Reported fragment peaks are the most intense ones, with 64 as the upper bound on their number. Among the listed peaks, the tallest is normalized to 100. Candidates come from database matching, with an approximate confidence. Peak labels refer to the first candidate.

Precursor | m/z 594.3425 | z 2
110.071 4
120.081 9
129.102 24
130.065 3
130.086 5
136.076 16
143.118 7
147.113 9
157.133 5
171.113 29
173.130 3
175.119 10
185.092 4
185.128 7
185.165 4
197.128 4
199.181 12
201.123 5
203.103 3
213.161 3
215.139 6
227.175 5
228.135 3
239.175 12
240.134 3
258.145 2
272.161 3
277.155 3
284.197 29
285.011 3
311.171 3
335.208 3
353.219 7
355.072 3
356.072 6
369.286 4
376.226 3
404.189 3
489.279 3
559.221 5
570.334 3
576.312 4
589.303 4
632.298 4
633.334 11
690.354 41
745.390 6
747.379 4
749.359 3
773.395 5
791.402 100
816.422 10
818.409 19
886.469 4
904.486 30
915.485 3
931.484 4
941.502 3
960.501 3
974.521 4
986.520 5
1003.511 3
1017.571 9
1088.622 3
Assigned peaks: 143.118 a2, 157.133 int. AL-CO, 171.113 b2, 175.119 y1, 185.128 int. AL, 197.128 int. IT-H2O, 199.181 int. LI-CO, 215.139 int. IT, 227.175 int. LI, 228.135 int. GIG, 240.134 int. SGI-H2O, 258.145 int. SGI, 272.161 int. ITG, 284.197 b3, 489.279 y5, 576.312 y6, 633.334 y7, 690.354 y8, 773.395 y9-H2O, 791.402 y9, 886.469 y10-H2O, 904.486 y10, 1017.571 y11
Sequence: VALITGGSSGIGR
Conf.: 99%
PTMs: none; Precursor mass error: +2.9 ppm; Cleavages seen: 8 of 12; Order taken from the database: V1-A2, S9-G12

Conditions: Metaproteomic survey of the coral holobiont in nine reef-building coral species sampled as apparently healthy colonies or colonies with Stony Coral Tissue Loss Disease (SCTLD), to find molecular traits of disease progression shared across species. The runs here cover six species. Experimental condition: organism: Pseudodiploria strigosa; material: coral nubbin (tissue with skeleton). Digestion enzyme: trypsin. Tandem mass spectra were obtained on Orbitrap Fusion Lumos.